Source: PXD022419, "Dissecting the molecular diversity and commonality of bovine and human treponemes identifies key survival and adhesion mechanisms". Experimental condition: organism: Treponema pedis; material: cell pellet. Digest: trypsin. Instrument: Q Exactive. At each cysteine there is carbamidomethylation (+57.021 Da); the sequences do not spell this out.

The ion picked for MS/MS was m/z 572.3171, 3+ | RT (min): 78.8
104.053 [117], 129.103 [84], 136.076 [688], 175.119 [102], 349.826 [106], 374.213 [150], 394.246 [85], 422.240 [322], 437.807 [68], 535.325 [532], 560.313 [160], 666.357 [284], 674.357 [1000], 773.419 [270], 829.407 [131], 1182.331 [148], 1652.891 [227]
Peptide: PGPGLIMYIVNSVAQR [99%]
Molecular formula: C77H127N21O21S
Calculated mass: 1713.9236 Da
Precursor mass error: +3.4 ppm
Backbone bonds with an ion: 8 of 15
Neutral mass: 1713.929 Da
Assignments: 104.053 is immonium M | 136.076 is immonium Y | 175.119 is y1 | 374.213 is y3 | 394.246 is a5 | 422.240 is b5 | 535.325 is b6 | 560.313 is y5 | 666.357 is b7 | 674.357 is y6 | 773.419 is y7